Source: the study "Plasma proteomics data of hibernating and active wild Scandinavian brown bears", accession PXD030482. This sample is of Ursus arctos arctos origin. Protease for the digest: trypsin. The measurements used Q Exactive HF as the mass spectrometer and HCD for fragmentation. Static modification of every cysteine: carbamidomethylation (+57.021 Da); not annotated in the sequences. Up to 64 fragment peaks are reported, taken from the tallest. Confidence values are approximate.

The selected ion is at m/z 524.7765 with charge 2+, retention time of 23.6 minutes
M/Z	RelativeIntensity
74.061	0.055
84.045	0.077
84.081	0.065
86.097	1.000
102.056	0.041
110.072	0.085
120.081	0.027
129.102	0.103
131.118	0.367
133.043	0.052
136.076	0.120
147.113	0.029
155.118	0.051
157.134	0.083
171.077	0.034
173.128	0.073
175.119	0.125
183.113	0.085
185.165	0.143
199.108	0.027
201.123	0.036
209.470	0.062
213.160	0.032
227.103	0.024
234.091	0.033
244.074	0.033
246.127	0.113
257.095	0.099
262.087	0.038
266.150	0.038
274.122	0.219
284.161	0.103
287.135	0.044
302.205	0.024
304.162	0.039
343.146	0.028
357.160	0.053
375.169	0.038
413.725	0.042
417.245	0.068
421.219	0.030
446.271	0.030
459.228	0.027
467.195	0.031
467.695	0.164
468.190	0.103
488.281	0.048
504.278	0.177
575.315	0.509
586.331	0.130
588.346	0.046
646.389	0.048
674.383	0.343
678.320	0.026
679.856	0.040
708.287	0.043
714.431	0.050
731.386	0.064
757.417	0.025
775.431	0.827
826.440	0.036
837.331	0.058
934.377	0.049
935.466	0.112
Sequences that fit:
* LCTVASLRE (0.99)
Elemental formula: C43H77N13O15S
Monoisotopic mass: 1047.5383 Da
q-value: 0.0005
Peptide ends: one end was not made by the enzyme
Fragment matches: {"imm. T": 74.061, "imm. E-18": 84.045, "imm. L/I": 86.097, "imm. E": 102.056, "imm. C(cam)": 133.043, "TV-28 internal": 173.128, "TV-18 internal": 183.113, "TV internal": 201.123, "CT-28 internal": 234.091, "CT-18 internal": 244.074, "a2": 246.127, "CT internal": 262.087, "b2": 274.122, "y2-17": 287.135, "y2": 304.162, "b3-18": 357.160, "b3": 375.169, "y3": 417.245, "y8-18^2": 459.228, "y4": 504.278, "y5": 575.315, "y6": 674.383, "y7-18": 757.417, "y7": 775.431, "y8": 935.466}